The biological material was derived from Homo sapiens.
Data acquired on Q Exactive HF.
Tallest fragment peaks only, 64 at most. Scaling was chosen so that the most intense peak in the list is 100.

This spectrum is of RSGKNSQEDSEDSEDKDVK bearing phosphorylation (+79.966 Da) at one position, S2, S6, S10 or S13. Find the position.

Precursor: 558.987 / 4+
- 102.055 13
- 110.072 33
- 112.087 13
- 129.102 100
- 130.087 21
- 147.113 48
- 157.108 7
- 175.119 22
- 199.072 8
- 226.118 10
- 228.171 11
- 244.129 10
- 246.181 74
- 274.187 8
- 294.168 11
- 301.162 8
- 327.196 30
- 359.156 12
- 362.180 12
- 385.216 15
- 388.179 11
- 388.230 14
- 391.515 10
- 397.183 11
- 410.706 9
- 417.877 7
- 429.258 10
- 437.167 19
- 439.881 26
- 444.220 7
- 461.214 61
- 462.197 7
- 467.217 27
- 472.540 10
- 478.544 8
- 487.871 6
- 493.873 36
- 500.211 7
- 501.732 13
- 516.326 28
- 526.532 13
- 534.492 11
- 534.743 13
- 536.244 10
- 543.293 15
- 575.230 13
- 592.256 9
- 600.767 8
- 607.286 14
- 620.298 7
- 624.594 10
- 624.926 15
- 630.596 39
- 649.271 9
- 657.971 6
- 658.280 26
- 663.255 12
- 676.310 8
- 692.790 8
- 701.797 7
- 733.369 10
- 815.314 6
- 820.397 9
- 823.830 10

With the modification at S10, the peptide reads RSGKNSQEDS[+79.9663]EDSEDKDVK. A fit to y7(2+) at 410.706 and y7 at 820.397 is obtained with S10 and not with S13. The assignment to S10 agrees with b8(2+) at 444.220 and b9(2+) at 501.732, while the assignment to S6 does not. S10, not S2, is consistent with b4 at 429.258, b9(2+) at 501.732 and b5 at 543.293.

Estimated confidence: strong
Peaks accounted for: 147.11 is y1, 246.18 is y2, 733.37 is y6, 820.40 is y7, 410.71 is y7(2+), 301.16 is b3, 429.26 is b4, 543.29 is b5, 444.22 is b8(2+), 501.73 is b9(2+), 815.31 is b14(2+), 663.26 is b17(3+), 129.10 is y1-18, 130.09 is y1-17, 228.17 is y2-18, 536.24 is b10-98(2+), 600.77 is b11-98(2+), 658.28 is b12-98(2+), 701.80 is b13-98(2+), 823.83 is b15-98(2+), 534.49 is p-98(4+), 359.16 is internal-DKD, 102.06 is imm E, 112.09 is imm R-17, 534.74 is p-98(4+)+i